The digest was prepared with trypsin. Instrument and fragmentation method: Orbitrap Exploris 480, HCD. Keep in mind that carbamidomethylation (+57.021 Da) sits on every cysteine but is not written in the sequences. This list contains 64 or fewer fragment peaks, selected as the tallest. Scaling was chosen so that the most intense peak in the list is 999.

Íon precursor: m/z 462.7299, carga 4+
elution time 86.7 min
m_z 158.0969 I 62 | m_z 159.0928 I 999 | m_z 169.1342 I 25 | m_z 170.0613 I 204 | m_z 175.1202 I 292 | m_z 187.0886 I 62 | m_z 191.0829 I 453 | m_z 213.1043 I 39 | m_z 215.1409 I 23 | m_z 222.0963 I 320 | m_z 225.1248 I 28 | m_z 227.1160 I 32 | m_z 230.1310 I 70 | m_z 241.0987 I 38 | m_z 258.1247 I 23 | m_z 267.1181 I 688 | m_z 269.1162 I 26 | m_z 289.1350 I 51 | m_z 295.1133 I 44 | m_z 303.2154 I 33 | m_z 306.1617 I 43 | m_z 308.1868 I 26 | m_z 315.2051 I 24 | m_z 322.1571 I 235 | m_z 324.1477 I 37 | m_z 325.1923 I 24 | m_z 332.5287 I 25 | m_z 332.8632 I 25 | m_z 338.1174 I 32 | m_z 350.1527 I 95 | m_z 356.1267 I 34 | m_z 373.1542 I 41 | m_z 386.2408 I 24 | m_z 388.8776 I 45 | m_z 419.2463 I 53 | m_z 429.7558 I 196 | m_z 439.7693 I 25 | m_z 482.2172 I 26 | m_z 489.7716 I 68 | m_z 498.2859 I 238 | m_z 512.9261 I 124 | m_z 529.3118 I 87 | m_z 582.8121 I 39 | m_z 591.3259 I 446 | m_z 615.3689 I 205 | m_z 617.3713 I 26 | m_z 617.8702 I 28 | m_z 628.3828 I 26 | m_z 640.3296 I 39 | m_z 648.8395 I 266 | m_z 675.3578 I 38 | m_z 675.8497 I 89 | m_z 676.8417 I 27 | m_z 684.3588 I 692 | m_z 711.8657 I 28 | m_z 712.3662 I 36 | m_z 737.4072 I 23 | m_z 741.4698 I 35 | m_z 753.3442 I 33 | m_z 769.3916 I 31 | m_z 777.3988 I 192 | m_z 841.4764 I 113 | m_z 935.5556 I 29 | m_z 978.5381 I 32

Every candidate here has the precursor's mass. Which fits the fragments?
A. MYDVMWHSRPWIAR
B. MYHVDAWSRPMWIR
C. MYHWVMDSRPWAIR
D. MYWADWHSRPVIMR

D, i.e. MYWADWHSRPVIMR. The matched b and y ions number 3 for A, 3 for B, 3 for C and 14 for D.

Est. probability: 99%
Fragment ions: 159.0928 imm(W) | 175.1202 y1+ | 230.1310 int(WA-CO) | 258.1247 int(WA) | 267.1181 a2+ | 289.1350 y2-NH3+ | 295.1133 b2+ | 306.1617 y2+ | 308.1868 y5++ | 322.1571 int(YW-CO) | 324.1477 int(WH) | 332.5287 y8+++ | 332.8632 y8+++ 13C | 350.1527 int(YW) | 373.1542 int(WAD) | 386.2408 y6++ | 419.2463 y3+ | 429.7558 y7++ | 489.7716 y8-NH3++ | 498.2859 y8++ | 582.8121 y9-NH3++ | 591.3259 y9++ | 615.3689 y5+ | 640.3296 y10-NH3++ | 648.8395 y10++ | 675.3578 y11-H2O++ | 675.8497 y11-NH3++ | 684.3588 y11++ | 777.3988 y12++ | 841.4764 y7-NH3+ | 978.5381 y8-NH3+